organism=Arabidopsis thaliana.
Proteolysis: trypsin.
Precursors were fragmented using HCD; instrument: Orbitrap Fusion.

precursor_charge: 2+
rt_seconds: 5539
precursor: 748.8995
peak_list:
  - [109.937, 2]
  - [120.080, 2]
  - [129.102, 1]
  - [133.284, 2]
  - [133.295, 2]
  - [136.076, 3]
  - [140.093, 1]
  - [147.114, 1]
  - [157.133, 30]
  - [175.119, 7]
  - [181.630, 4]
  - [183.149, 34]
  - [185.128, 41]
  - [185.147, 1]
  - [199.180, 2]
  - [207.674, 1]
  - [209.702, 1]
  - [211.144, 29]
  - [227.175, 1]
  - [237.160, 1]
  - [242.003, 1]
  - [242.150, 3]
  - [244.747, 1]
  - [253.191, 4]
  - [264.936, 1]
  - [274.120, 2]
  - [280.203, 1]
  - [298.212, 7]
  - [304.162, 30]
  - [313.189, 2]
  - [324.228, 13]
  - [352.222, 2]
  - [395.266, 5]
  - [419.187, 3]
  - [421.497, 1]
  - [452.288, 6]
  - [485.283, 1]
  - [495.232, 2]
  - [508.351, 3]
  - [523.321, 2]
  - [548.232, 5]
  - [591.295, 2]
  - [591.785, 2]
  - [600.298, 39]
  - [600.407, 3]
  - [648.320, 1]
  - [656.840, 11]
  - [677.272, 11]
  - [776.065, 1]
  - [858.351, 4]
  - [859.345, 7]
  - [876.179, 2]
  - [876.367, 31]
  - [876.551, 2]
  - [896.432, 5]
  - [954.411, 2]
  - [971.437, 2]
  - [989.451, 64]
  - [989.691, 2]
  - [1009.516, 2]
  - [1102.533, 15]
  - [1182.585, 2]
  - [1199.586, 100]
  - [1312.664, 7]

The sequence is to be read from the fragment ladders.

Since the precursor at m/z 748.8995 has charge 2+, its neutral mass is 1495.784 Da.

From the C-terminus, the y series, with water plus one proton (19.018) as its origin:
y1 175.119: +156.101 = R
y2 304.162: +129.043 = E
y3 419.187: +115.025 = D
y4 548.232: +129.045 = E
y5 677.272: +129.040 = E
y7 876.367: +199.095 = a mass that would fit A + Q
y8 989.451: +113.084 = L/I
y9 1102.533: +113.082 = L/I
y10 1199.586: +97.053 = P
y11 1312.664: +113.078 = L/I
Mass difference, last y ion to MH+: 184.13 = a mass that would fit A + L/I

b series, read from the N-terminus, beginning at a proton (1.007):
b2 185.128: +184.121 = a mass that would fit A + L/I
b3 298.212: +113.084 = L/I
b4 395.266: +97.054 = P
b5 508.351: +113.085 = L/I

So far the sequence reads [184.121]LPLL[199.095]EEDER, with masses in place of the unread parts. L stands for leucine or isoleucine, which have the same mass.

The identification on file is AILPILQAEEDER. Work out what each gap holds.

184.121: AI, 184.121 by calculation
199.095: QA, 199.096 by calculation
The peptide's calculated mass is 1495.788 Da.

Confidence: 99%
Assigned peaks: a(2) = 157.133, y(1) = 175.119, LP-CO internal = 183.149, b(2) = 185.128, IL-CO internal = 199.180, LP internal = 211.144, IL internal = 227.175, LQ internal = 242.150, b(3)-H2O = 280.203, b(3) = 298.212, y(2) = 304.162, LQA internal = 313.189, ILP internal = 324.228, b(4) = 395.266, y(3) = 419.187, PILQ internal = 452.288, y(8)++ = 495.232, b(5) = 508.351, PILQA internal = 523.321, y(4) = 548.232, y(10)-H2O++ = 591.295, y(10)-NH3++ = 591.785, y(10)++ = 600.298, y(11)-NH3++ = 648.320, y(11)++ = 656.840, y(5) = 677.272, y(7)-H2O = 858.351, y(7)-NH3 = 859.345, y(7) = 876.367, y(8)-H2O = 971.437, y(8) = 989.451, y(9) = 1102.533, y(10) = 1199.586, y(11) = 1312.664